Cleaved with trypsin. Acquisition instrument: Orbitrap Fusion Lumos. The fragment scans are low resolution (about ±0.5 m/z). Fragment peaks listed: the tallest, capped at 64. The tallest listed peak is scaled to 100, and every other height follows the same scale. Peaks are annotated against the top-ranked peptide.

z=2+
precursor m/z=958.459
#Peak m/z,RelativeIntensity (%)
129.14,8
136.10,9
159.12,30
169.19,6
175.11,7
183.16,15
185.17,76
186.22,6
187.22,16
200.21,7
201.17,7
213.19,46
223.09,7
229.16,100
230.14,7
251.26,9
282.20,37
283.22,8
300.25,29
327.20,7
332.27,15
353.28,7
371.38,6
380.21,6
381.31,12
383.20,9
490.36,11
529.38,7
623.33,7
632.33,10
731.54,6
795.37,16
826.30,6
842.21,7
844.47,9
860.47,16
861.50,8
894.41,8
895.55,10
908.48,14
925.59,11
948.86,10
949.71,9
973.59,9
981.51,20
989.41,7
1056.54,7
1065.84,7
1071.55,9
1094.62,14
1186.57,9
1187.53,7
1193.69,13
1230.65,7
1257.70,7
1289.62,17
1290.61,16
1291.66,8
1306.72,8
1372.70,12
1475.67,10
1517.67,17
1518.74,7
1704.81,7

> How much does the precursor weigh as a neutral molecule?
Take the m/z, subtract 1.00728, multiply what remains by 2, and you get 1914.903 Da.

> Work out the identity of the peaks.
- 136.10: imm Y
- 185.17: a2
- 213.19: b2
- 229.16: y2
- 282.20: b3-H2O
- 300.25: b3
- 332.27: y3
- 371.38: a4
- 381.31: b4-H2O
- 844.47: b15++
- 860.47: y7
- 861.50: y7 isotope
- 925.59: b9-H2O
- 973.59: y8
- 1056.54: b10
- 1193.69: b11
- 1230.65: y10
- 1289.62: b12-NH3
- 1290.61: b12-NH3 isotope
- 1306.72: b12
- 1517.67: y13
- 1518.74: y13 isotope

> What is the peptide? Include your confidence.
IVSVGDDQEIHIYDCPI, probability 99%

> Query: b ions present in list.
b2, b3, b10, b11, b12 and b15.